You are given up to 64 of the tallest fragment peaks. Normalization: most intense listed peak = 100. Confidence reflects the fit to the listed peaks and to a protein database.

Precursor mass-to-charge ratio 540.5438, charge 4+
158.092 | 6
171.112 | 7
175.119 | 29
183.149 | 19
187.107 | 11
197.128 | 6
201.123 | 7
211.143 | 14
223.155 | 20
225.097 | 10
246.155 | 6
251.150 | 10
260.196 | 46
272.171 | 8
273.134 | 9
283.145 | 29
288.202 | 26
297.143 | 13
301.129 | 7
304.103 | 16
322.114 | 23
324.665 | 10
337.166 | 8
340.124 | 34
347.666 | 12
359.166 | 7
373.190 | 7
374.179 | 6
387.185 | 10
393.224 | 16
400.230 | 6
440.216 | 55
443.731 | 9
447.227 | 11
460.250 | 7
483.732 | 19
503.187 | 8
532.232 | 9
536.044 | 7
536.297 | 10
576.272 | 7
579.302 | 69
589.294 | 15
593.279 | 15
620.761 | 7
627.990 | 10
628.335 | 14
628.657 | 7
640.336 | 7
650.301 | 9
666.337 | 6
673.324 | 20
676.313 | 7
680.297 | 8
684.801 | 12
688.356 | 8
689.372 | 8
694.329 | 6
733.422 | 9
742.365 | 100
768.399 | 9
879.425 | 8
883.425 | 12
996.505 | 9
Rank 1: SDRPHTPLLDQVTRPADLK
Match confidence: weak, 60%
Also possible: other (weak, 40%)
Peak annotations: y2 at 260.196, b5 at 593.279, b5 2+ at 297.143, b6 2+ at 347.666, precursor-H2O 4+ M+1 at 536.297, b7-H2O 2+ at 387.185, y13 2+ at 733.422, b8-H2O 2+ at 443.731, b6-H2O at 676.313, precursor-H2O 4+ at 536.044, b3 at 359.166, b6 at 694.329
Likely also present: DSHYWFAR/2 at m/z 541.25, with y1 at 175.119, y2 at 246.155, b3 at 340.124, y3 at 393.224, b4 at 503.187, y4 at 579.302, y5 at 742.365, y6 at 879.425

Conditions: The study's record names Alteromonas macleodii and Ruegeria pomeroyi DSS-3. The sample: strain: DSS-3; material: cells; medium: acetate. Cleaved with trypsin. Mass spectrometer used: Orbitrap Fusion.